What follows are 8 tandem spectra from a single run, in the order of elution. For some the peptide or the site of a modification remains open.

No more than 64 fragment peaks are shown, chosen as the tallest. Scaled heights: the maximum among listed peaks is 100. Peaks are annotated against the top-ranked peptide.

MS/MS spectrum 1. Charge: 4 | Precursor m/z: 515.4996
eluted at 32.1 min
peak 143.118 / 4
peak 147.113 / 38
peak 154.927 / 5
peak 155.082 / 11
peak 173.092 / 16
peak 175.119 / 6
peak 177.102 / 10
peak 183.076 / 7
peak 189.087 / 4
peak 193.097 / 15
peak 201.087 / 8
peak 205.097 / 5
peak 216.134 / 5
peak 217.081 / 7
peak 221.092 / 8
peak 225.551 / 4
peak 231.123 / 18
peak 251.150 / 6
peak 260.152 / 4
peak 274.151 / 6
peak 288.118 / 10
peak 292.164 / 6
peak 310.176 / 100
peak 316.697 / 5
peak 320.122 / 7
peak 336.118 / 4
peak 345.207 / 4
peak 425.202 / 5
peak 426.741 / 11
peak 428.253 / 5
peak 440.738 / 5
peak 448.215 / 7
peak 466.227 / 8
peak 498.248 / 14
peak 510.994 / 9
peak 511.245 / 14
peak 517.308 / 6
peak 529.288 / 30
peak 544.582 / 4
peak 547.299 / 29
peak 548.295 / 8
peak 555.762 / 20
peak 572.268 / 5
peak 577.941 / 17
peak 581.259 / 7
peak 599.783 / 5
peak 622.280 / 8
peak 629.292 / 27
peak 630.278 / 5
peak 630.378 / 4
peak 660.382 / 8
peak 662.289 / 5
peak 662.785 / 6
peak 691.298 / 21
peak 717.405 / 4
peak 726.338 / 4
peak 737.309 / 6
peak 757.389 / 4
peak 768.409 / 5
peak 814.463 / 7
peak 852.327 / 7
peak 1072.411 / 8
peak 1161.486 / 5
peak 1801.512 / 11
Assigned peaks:
  147.113 y(1)
  173.092 a(2)
  177.102 GF-CO internal
  183.076 b(2)-H2O
  193.097 GY-CO internal
  201.087 b(2)
  205.097 GF internal
  216.134 SK internal
  221.092 GY internal
  251.150 HI internal
  274.151 b(5)-H2O 2+
  292.164 y(2)-H2O
  310.176 y(2)
  320.122 GFD internal
  336.118 GYD internal
  425.202 y(3)
  428.253 b(4)
  440.738 b(8)-H2O 2+
  466.227 y(8) 2+
  498.248 b(9)-H2O 2+
  510.994 prec-H2O 4+
  511.245 prec-NH3 4+
  544.582 y(14) 3+
  547.299 b(5)-H2O
  555.762 b(10)-H2O 2+
  572.268 y(4)
  581.259 y(10) 2+
  629.292 y(5)
  660.382 b(6)-H2O
  662.785 y(11) 2+
  691.298 y(12) 2+
  717.405 b(7)-H2O
  757.389 y(6)
Interpretation: EAVKHIGYDDSSKGFDYK (99%)
Modifications: none; Intensity explained: 64%; Cleavages seen: 12 of 17; Protein match: S-adenosylmethionine synthase isoform type-2 (MAT2A, P31153)

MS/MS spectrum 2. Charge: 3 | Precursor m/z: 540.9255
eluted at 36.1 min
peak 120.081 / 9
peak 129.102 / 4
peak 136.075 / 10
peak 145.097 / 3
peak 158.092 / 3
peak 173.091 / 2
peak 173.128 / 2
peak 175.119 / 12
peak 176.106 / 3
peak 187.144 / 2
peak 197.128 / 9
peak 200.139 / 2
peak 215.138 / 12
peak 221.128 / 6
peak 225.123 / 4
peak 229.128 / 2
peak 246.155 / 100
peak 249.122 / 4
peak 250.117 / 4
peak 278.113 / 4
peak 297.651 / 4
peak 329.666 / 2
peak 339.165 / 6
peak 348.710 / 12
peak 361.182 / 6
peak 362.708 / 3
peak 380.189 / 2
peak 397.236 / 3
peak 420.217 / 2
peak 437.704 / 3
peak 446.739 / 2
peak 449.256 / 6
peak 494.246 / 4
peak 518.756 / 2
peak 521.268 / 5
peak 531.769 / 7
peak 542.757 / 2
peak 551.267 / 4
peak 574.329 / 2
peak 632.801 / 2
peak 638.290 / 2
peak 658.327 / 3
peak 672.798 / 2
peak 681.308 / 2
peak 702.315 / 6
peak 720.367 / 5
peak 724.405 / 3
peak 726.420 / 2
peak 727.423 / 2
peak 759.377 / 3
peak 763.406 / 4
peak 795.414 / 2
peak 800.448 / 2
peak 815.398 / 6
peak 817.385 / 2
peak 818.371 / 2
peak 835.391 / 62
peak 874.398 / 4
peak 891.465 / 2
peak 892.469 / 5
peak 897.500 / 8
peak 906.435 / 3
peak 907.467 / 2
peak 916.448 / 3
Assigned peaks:
  136.075 immonium Y
  158.092 y(1)-NH3
  175.119 y(1)
  215.138 a(2)
  225.123 b(2)-H2O
  329.666 y(6) 2+
  339.165 b(3)-H2O
  380.189 y(7) 2+
  420.217 y(4)
  437.704 y(8) 2+
  494.246 y(9) 2+
  521.268 y(5)
  542.757 y(10)-NH3 2+
  551.267 y(10) 2+
  632.801 y(11) 2+
  658.327 y(6)
  681.308 y(12)-NH3 2+
  759.377 y(7)
  874.398 y(8)
Interpretation: ELNYNLDTHTSTGR (99%)
Modifications: none; Intensity explained: 21%; Cleavages seen: 9 of 13; Protein match: Protein diaphanous homolog 3 (DIAPH3, Q9NSV4)

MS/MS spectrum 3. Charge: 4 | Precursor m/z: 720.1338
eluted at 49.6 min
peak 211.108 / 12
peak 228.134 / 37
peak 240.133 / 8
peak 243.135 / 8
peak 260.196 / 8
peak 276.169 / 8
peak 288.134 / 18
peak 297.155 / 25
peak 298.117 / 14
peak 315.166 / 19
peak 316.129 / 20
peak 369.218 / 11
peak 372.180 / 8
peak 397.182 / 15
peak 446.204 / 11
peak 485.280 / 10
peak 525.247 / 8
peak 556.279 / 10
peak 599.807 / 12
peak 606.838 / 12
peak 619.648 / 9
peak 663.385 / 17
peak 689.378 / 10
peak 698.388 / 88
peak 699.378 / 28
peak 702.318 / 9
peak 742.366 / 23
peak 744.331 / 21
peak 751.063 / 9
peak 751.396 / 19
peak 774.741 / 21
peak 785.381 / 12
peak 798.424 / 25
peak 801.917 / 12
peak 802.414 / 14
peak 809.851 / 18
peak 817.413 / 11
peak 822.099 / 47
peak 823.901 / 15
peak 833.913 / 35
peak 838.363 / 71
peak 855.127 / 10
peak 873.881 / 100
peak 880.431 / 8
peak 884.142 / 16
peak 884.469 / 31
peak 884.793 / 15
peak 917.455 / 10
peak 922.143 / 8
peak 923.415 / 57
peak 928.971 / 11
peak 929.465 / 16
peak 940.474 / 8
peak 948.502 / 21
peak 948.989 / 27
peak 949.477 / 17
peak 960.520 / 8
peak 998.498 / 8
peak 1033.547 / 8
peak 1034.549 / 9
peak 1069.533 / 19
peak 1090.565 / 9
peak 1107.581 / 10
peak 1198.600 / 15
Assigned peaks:
  211.108 b(2)-NH3
  228.134 b(2)
  260.196 y(2)
  297.155 b(3)-H2O
  315.166 b(3)
  485.280 b(5)
  689.378 y(23) 3+
  698.388 b(8)
  751.063 y(25) 3+
  751.396 y(25) 3+ iso1
  774.741 y(26) 3+
  798.424 y(27) 3+
  802.414 b(27) 3+
  822.099 y(28) 3+
  855.127 y(29) 3+
  884.142 y(30) 3+
  884.469 y(19) 2+
  922.143 y(31) 3+
  940.474 b(20) 2+
  948.502 y(21) 2+
  1033.547 y(23) 2+
  1090.565 y(24) 2+
Interpretation: LNSVAAAANGLGAEKDPGRSAPGAASAAAALK (90%)
Modifications: none; Intensity explained: 37%; Cleavages seen: 14 of 31; Protein match: Zinc finger protein 703 (ZNF703, Q9H7S9)

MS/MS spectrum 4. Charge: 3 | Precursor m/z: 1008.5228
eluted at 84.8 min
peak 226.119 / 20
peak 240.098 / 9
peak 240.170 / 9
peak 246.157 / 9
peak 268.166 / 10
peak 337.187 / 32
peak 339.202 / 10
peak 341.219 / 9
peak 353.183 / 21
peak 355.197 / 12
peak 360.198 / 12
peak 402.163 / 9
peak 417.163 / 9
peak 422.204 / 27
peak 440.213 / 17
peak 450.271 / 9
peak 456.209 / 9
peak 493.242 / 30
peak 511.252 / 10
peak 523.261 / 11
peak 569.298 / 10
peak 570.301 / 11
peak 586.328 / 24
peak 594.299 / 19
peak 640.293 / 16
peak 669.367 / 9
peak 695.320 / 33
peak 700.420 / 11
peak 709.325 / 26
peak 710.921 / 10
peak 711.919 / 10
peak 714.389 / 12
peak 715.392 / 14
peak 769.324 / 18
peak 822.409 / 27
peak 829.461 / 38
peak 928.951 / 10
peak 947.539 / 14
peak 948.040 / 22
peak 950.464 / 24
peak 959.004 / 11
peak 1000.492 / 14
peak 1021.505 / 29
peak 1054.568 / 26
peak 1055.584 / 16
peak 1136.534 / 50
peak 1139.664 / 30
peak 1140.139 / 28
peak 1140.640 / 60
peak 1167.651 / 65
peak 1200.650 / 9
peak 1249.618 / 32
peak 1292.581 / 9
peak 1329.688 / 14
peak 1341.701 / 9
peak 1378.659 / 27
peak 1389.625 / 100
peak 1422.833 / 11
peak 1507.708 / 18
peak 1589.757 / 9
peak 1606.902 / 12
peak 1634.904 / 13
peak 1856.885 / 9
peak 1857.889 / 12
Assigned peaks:
  268.166 IPG internal
  339.202 PQI internal
  355.197 PGIS internal
  695.320 y(13) 2+
  700.420 b(6)
  829.461 b(7)
  928.951 y(18) 2+
  1054.568 b(9)
  1139.664 a(10)
  1167.651 b(10)
  1292.581 y(12)
  1389.625 y(13)
  1589.757 y(15)
  1634.904 b(15)
  1856.885 y(18)
  1857.889 y(18) iso1
Interpretation: IRMSLVEPQIPGISIPTDTSNMDLNGPK (90%)
Modifications: none; Intensity explained: 32%; Cleavages seen: 7 of 27; Protein match: Exosome complex exonuclease RRP44 (DIS3, Q9Y2L1)

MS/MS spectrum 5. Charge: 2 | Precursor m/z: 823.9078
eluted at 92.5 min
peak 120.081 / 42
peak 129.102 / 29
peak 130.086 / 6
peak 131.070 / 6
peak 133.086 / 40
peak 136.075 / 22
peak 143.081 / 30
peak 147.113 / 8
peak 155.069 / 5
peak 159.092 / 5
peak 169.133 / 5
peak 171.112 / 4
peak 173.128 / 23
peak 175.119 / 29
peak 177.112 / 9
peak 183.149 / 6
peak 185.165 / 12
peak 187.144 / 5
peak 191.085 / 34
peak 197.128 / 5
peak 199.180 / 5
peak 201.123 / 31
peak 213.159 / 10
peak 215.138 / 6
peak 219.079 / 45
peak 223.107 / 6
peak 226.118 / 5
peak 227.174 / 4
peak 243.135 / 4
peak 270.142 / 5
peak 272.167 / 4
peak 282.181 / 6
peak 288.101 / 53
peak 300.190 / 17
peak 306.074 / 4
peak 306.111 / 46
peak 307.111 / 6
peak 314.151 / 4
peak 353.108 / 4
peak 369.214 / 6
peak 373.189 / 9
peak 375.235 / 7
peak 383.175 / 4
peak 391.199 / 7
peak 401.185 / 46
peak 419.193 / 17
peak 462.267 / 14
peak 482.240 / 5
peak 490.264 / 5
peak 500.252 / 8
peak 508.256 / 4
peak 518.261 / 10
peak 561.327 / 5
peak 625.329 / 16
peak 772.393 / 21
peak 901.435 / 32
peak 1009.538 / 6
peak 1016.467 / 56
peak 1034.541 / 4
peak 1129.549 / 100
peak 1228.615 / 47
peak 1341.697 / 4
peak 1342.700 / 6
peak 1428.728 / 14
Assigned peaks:
  120.081 immonium F
  136.075 immonium Y
  173.128 SL-CO internal
  175.119 y(1)
  185.165 LV-CO internal
  191.085 a(2)
  201.123 SL internal
  213.159 LV internal
  219.079 b(2)
  282.181 SLV-H2O internal
  288.101 b(3)-H2O
  300.190 SLV internal
  306.111 b(3)
  375.235 y(3)
  391.199 a(4)
  401.185 b(4)-H2O
  419.193 b(4)
  462.267 y(4)
  490.264 a(5)
  500.252 b(5)-H2O
  518.261 b(5)
  625.329 y(5)
  772.393 y(6)
  901.435 y(7)
  1016.467 y(8)
  1129.549 y(9)
  1228.615 y(10)
  1341.697 y(11)
  1342.700 y(11) iso1
  1428.728 y(12)
Interpretation: SMSLVLDEFYSSLR (99%)
Modifications: none; Intensity explained: 75%; Cleavages seen: 11 of 13; Protein match: GPN-loop GTPase 1 (GPN1, Q9HCN4)

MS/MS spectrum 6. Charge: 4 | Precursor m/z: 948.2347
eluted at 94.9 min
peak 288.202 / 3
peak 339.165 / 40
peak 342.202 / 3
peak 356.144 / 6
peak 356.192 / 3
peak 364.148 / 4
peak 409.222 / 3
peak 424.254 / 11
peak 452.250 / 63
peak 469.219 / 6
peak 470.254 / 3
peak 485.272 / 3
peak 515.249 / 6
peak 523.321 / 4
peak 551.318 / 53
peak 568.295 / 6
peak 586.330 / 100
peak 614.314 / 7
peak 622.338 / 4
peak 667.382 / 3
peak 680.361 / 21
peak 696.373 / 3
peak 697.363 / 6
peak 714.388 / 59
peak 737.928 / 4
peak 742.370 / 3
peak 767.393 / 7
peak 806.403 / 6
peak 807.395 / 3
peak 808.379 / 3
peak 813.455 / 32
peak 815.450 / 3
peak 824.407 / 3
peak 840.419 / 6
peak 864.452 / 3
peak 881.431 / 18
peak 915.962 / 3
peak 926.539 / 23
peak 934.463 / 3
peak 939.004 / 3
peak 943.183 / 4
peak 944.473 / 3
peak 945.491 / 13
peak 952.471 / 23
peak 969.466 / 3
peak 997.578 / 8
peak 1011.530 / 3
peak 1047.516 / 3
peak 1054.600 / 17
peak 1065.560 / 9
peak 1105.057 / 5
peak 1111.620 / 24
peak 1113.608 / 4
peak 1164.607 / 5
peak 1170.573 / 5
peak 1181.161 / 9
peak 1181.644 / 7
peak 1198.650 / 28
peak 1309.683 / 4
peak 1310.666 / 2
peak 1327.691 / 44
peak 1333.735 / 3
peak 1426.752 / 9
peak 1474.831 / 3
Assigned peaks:
  364.148 b(3)
  622.338 y(5)
  864.452 y(7)
  881.431 b(8)-H2O
  1011.530 y(8)
Interpretation: SEFILDPPKPKPPAWFNGILTWEDFELVNPHR (60%)

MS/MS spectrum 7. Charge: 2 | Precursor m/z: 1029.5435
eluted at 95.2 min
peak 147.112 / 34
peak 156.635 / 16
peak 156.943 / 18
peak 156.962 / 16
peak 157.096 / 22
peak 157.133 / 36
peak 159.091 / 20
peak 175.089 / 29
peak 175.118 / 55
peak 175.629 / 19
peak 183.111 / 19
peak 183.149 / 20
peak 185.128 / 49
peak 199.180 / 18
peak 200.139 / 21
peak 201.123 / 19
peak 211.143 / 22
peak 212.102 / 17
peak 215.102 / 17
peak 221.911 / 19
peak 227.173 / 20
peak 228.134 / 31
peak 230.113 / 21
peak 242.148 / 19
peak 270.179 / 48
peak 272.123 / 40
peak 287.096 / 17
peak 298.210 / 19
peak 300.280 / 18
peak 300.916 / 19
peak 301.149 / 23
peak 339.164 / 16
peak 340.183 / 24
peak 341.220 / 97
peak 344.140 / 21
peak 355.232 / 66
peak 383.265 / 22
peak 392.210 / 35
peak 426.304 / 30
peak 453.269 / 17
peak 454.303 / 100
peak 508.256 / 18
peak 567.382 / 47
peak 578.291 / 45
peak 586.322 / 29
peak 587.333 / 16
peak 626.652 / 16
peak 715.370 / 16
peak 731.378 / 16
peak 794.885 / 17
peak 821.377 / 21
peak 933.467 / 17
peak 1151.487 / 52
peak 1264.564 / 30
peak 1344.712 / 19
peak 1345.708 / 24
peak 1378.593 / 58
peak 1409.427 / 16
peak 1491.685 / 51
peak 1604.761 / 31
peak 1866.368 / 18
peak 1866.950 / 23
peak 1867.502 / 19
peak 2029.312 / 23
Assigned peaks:
  147.112 y(1)
  157.133 a(2)
  159.091 immonium W
  185.128 b(2)
  270.179 IGV internal
  298.210 b(3)
  355.232 b(4)
  383.265 IIGV internal
  392.210 y(4)
  426.304 a(5)
  454.303 b(5)
  567.382 b(6)
  578.291 y(5)
  821.377 y(7)
  1151.487 y(10)
  1264.564 y(11)
  1378.593 y(12)
  1491.685 y(13)
  1604.761 y(14)
Interpretation: AIIGVLLNLTNDNEWGSTK (99%)
Modifications: none; Intensity explained: 44%; Cleavages seen: 12 of 18; Protein match: Wings apart-like protein homolog (WAPL, Q7Z5K2)

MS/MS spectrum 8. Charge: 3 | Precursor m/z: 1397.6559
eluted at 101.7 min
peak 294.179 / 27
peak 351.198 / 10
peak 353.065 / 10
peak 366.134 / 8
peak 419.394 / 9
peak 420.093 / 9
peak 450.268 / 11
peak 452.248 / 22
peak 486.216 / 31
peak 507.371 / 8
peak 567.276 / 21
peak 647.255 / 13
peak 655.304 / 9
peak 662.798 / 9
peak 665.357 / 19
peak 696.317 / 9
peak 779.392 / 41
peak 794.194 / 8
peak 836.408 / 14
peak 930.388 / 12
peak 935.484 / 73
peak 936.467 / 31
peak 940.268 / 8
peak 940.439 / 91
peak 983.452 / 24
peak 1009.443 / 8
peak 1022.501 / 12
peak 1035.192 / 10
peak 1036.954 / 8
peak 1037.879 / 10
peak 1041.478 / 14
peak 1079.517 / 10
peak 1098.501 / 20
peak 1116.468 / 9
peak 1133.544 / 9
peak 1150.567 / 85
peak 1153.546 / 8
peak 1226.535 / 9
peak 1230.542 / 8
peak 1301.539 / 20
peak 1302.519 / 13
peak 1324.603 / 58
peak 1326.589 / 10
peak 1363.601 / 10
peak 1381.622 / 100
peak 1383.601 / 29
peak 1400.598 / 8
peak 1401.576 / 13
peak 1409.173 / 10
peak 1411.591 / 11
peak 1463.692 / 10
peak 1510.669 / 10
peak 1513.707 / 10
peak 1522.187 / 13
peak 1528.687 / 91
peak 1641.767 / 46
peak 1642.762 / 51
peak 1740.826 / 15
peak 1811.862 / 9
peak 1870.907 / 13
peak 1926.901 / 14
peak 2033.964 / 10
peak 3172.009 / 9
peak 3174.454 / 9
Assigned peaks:
  294.179 y(2)
  351.198 PPVG internal
  450.268 PPVGV internal
  452.248 y(4)
  486.216 b(4)
  567.276 y(5)
  655.304 PSENNI internal
  662.798 y(12) 2+
  696.317 y(6)
  779.392 b(7)
  836.408 b(8)
  935.484 b(9)
  940.439 y(8)
  1022.501 b(10)
  1041.478 y(9)
  1079.517 b(11)
  1098.501 y(10)
  1133.544 b(12)-NH3
  1150.567 b(12)
  1324.603 y(12)
  1363.601 y(13)-H2O
  1381.622 y(13)
  1463.692 b(15)
  1510.669 y(14)-H2O
  1528.687 y(14)
  1641.767 y(15)
  1642.762 y(15) iso1
  1740.826 y(16)
  1811.862 y(17)
Interpretation: LQEDPPVGVSGAPSENNIM(ox)QWNAVIFGPEGTPFEDGTFK (99%)
Modifications: oxidation on M19; Intensity explained: 69%; Cleavages seen: 21 of 38; Protein match: Ubiquitin-conjugating enzyme E2 B (UBE2B, P63146)

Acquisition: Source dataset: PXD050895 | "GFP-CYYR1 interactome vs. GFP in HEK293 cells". The sample originates from Homo sapiens. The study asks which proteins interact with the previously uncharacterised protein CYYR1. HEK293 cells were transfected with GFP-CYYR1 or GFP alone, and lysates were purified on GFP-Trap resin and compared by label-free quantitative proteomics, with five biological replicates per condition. Sample details: strain: HEK293; material: cell lysate; extract: GFP-Trap affinity pull-down. Proteins were cut into peptides with trypsin. The measurements used Q Exactive HF-X as the mass spectrometer and HCD for fragmentation.